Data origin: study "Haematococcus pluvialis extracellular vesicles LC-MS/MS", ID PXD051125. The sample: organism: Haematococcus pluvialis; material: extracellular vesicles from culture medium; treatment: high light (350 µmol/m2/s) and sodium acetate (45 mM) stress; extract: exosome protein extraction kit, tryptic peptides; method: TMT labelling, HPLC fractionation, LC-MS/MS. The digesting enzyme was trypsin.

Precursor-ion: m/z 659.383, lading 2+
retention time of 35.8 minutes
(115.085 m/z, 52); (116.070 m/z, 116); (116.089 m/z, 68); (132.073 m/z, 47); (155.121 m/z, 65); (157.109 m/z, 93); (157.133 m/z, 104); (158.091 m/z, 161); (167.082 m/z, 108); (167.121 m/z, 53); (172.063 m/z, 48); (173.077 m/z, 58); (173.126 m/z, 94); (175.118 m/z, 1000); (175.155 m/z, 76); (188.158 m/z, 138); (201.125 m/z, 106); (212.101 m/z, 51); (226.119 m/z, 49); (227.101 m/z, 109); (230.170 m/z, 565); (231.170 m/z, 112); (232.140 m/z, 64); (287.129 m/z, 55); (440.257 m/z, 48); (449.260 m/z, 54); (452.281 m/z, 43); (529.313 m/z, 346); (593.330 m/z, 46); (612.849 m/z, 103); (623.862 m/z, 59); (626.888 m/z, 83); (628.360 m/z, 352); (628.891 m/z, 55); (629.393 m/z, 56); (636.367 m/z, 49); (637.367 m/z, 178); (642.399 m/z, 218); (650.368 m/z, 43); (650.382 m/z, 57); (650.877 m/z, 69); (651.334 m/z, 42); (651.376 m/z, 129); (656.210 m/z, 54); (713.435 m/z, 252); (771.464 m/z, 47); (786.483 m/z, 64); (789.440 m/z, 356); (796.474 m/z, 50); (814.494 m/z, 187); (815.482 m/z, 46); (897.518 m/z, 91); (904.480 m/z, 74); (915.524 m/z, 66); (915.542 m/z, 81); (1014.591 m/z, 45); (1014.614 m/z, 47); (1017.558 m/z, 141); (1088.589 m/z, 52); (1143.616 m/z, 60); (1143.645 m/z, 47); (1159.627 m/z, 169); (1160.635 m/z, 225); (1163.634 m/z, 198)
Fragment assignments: y1 (175.118), y7 (789.440), y8 (904.480), y9 (1017.558), b3 (529.313), b4 (642.399), b5 (713.435), b6 (814.494), b7 (915.542), b8 (1014.614), b9 (1143.645), y1-H2O (157.109), y1-NH3 (158.091), b6-H2O (796.474), b7-H2O (897.518), precursor-H2O 2+ (650.382), precursor-NH3 2+ (650.877), int. TV (201.125), intact tag (230.170)
Candidate: [TMT6plex]-ALDLATTVER (99%)
Formula: C54[13C]4H101N14[15N]O19; Calculated mass: 1316.7503 Da; Matched intensity: 51%; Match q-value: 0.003; Specificity: one end was not made by the enzyme